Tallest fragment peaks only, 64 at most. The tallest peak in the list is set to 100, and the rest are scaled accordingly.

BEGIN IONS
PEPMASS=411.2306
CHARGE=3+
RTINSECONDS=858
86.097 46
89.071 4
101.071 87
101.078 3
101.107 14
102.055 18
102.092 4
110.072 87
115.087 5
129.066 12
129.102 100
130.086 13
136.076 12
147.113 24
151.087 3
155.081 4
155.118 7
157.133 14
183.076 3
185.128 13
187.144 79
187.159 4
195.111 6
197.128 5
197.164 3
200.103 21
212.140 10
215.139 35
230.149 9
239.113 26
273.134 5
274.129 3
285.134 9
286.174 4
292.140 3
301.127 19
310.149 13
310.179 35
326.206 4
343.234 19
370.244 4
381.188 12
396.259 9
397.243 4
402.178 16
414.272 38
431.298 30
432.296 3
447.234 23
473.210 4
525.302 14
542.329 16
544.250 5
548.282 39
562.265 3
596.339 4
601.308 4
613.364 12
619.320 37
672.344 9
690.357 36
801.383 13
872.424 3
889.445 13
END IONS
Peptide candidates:
1) KTLAQAATHYK, probability 0.99
PTMs: none; Calculated mass: 1230.6721 Da; Precursor error: -1.7 ppm; Share of listed intensity explained: 88%; Cleavages seen: 9 of 10; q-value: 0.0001; Protein match: Methyl-accepting chemotaxis protein II (tar, P07017); Organism: Escherichia coli; Neutral mass: 1230.670 Da; Residues whose order the peaks leave open: K1-T2
Peak identities:
y1	147.113
y2	310.179
y3	447.234
y4	548.282
y5	619.320
y6	690.357
y8	889.445
b2	230.149
b3	343.234
b4	414.272
b5	542.329
b6	613.364
y1-H2O	129.102
y1-NH3	130.086
y5-H2O	601.308
y6-H2O	672.344
y7-NH3	801.383
y8-NH3	872.424
b2-H2O	212.140
b3-NH3	326.206
b4-H2O	396.259
b4-NH3	397.243
b5-NH3	525.302
b6-NH3	596.339
a1	101.107
internal LA-CO	157.133
internal LA	185.128
internal TL-CO	187.144
internal TL-H2O	197.128
internal AQ	200.103
internal TL	215.139
internal TH	239.113
internal HY-CO	273.134
internal TLA	286.174
internal ATH-H2O	292.140
internal HY	301.127
internal ATH	310.149
internal AATH	381.188
internal THY	402.178
internal ATHY	473.210
immonium L/I	86.097
immonium Q	101.071
immonium H	110.072
immonium Y	136.076

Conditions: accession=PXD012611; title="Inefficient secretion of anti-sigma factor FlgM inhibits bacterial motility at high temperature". In terms of species, the sample is from Escherichia coli. Sample details: run type: fraction series; material: cells; pool: peptides of all growth temperatures (37°C and 42°C); extract: high pH reversed-phase peptide fraction. The protease used was trypsin. The instrument used was Q Exactive.